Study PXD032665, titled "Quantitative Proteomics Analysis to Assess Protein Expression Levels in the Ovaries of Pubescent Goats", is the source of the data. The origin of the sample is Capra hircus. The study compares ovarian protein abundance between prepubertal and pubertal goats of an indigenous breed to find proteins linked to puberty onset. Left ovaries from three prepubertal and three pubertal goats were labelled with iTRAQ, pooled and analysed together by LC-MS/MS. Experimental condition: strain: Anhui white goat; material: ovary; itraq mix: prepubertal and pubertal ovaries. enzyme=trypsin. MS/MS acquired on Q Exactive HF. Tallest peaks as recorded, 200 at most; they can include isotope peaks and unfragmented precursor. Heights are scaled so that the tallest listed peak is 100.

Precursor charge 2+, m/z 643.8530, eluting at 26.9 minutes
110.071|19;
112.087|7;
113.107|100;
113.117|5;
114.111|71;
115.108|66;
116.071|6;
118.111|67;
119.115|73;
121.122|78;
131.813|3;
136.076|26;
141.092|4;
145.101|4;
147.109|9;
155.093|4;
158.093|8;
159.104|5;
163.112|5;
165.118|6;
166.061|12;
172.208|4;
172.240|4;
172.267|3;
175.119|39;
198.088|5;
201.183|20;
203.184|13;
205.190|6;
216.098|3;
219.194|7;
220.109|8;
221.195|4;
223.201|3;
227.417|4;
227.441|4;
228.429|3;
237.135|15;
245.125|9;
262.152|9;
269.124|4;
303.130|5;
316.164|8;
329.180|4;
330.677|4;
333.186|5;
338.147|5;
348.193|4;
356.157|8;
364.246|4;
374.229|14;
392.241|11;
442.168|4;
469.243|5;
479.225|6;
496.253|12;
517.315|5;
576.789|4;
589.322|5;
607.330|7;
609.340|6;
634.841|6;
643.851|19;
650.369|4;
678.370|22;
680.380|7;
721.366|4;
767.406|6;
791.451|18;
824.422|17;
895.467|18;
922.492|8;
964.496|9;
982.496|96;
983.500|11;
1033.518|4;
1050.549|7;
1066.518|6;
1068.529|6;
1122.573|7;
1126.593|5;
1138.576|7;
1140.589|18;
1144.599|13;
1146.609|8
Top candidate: (itraq8)-SAGSALYASR
Match confidence: 99%
Next best: n/a
Mods: an iTRAQ 8-plex tag on the N-terminus
Calculated mass: 1285.6933 Da
Error: -1.5 ppm
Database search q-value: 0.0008
From protein: Mannose-1-phosphate guanylyltransferase regulatory subunit alpha (GMPPA, A0A452EZZ7)
Protein positions: 255-264
Protein's organism: Capra hircus
Neutral mass: 1285.691 Da
Residues the ladder does not order: none
Annotation: 112.09 = immonium R-NH3 | 113.11 = tag reporter | 113.12 = tag reporter | 114.11 = tag reporter | 115.11 = tag reporter | 118.11 = tag reporter | 119.12 = tag reporter | 121.12 = tag reporter | 136.08 = immonium Y | 158.09 = y1-NH3 | 175.12 = y1 | 198.09 = internal AGS-H2O | 216.10 = internal AGS | 245.13 = y2-NH3 | 262.15 = y2 | 316.16 = y3-NH3 | 329.18 = internal GSAL | 333.19 = y3 | 348.19 = internal ALY | 364.25 = a1 | 392.24 = b1 | 479.23 = y4-NH3 | 496.25 = y4 | 589.32 = b4-H2O | 607.33 = b4 | 609.34 = y5 | 634.84 = precursor-H2O²⁺ | 643.85 = precursor²⁺ | 678.37 = b5 | 680.38 = y6 | 767.41 = y7 | 791.45 = b6 | 824.42 = y8 | 895.47 = y9